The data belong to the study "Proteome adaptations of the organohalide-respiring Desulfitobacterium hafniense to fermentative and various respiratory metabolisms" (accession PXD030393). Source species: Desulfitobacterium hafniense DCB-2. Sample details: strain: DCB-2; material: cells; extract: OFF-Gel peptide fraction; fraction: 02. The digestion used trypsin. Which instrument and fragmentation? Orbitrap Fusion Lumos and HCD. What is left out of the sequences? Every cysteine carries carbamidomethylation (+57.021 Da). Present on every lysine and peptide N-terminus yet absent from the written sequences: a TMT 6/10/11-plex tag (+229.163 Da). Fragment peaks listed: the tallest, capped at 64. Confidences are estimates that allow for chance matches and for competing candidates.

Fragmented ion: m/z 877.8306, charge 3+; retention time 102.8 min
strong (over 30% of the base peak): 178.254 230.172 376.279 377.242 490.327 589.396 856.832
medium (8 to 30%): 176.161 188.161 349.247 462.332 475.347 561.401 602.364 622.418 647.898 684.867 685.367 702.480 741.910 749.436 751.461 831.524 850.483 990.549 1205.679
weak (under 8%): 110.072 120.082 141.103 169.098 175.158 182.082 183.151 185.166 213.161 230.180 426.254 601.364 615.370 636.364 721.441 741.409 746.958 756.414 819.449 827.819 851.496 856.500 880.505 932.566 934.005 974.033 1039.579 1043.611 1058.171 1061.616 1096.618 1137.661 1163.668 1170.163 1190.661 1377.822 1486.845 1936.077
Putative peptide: FLVIETEEM(+15.99)GKEEFVK (99%)
Monoisotopic mass: 2630.4486 Da | Bond coverage: 14 of 15 | Protein: ExsB family protein (Dhaf_1385, B8G2C3) | Location: 72-87 | Protein's organism: Desulfitobacterium hafniense | Observed mass: 2630.470 Da
Identified fragments: whole tag 230.172, b1 377.242, b3 589.396, b2 490.327, y1 376.279, b4 702.480, a1 349.247, b5 831.524, y3 622.418, a2 462.332, a3 561.401, y2 475.347, y4 751.461, y7^2+ 647.898, precursor-64^3+ 856.500, b8 1190.661, int(LV) 213.161, b6 932.566, y5 880.505, immonium F 120.082, b7 1061.616, b7-18 1043.611, y8-64 1377.822, int(LV-28) 185.166